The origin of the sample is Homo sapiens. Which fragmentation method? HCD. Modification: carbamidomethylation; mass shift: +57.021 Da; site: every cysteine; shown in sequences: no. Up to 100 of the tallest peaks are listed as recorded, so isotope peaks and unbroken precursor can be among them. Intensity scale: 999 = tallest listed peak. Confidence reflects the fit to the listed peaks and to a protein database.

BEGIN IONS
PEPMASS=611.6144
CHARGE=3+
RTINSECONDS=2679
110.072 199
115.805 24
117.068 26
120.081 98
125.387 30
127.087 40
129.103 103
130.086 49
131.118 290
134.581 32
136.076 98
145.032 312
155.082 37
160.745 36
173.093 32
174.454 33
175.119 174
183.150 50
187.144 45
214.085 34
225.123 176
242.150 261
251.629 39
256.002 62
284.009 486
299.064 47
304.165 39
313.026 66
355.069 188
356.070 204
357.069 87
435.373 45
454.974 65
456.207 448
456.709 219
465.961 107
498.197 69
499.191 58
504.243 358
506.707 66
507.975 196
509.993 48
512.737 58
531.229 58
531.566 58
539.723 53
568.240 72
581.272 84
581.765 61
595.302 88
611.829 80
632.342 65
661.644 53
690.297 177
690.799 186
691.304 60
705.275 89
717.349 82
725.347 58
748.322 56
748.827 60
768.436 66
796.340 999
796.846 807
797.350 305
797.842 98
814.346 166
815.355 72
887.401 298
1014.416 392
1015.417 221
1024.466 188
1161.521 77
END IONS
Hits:
- LQPDMSHHYESWFR (prob. 99%)
Calculated mass: 1831.8100 Da | Mass error: +6.2 ppm | Intensity explained: 45% | Backbone bonds with an ion: 7 of 13 | From protein: Transcription factor Sp6 (SP6, Q3SY56) | Location: 96-109 | Protein's organism: Homo sapiens | Order not fixed by the main ion series: L1-Q2, P3-D4, M5-S6, Y9-E10, S11-F13
Interpreted peaks: 796.340 is y12^2, 796.846 is y12^2 iso1, 797.350 is y12^2 iso2, 887.401 is y6, 242.150 is b2, 110.072 is imm(H), 1024.466 is y7, 690.799 is y10^2 iso1, 690.297 is y10^2, 225.123 is b2-NH3, 175.119 is y1, 120.081 is imm(F), 136.076 is imm(Y), 705.275 is internal PDMSHH, 595.302 is y4, 581.272 is y8^2, 1161.521 is y8, 568.240 is b5-NH3, 691.304 is y10^2 iso2, 512.737 is y7^2, 531.566 is y12^3 iso1, 531.229 is y12^3